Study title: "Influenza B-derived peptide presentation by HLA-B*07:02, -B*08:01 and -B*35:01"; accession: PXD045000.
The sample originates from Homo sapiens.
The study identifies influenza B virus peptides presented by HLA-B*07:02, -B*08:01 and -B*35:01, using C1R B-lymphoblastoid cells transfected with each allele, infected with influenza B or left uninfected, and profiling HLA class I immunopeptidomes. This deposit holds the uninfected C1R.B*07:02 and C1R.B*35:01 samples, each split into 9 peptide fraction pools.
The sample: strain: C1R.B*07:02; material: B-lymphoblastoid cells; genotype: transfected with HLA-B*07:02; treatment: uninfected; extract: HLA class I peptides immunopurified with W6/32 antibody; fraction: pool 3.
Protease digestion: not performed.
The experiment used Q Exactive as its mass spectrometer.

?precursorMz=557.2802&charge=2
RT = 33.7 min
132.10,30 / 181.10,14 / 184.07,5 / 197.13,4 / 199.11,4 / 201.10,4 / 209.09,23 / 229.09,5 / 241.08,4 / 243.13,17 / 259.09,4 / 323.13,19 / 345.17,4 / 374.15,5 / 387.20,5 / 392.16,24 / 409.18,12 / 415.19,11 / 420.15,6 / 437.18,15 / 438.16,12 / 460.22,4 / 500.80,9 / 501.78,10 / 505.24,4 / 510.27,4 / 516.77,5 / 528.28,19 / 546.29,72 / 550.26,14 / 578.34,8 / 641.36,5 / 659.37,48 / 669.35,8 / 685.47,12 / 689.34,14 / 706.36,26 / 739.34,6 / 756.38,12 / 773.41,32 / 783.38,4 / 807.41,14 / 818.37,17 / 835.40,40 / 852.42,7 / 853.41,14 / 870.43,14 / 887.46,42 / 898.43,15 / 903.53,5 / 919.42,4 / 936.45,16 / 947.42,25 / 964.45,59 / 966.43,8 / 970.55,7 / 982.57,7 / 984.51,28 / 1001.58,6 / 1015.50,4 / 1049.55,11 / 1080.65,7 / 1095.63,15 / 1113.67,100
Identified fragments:
mz,ion
132.10,y1
546.29,y4
659.37,y5
773.41,y6
887.46,y7
984.51,y8
853.41,b7
243.13,y2-18
528.28,y4-18
641.36,y5-18
756.38,y6-17
870.43,y7-17
209.09,b2-18
323.13,b3-18
437.18,b4-18
438.16,b4-17
550.26,b5-18
706.36,b6-18
835.40,b7-18
964.45,b8-18
199.11,a2
201.10,internal NN-28
229.09,internal NN
241.08,internal EE-18
259.09,internal EE
415.19,internal REE
Interpretation: EPNNLREEL
Probability correct: 0.99
Modified residues: none
Elemental formula: C46H76N14O18
Calculated monoisotopic mass: 1112.5462 Da
Precursor error: -0.3 ppm
Share of listed intensity explained: 57%
Backbone bonds with an ion: 7 of 8
From protein: Band 4.1-like protein 5 (EPB41L5, Q9HCM4)
Protein positions: 126-134
Order not shown by the fragments: R6-E7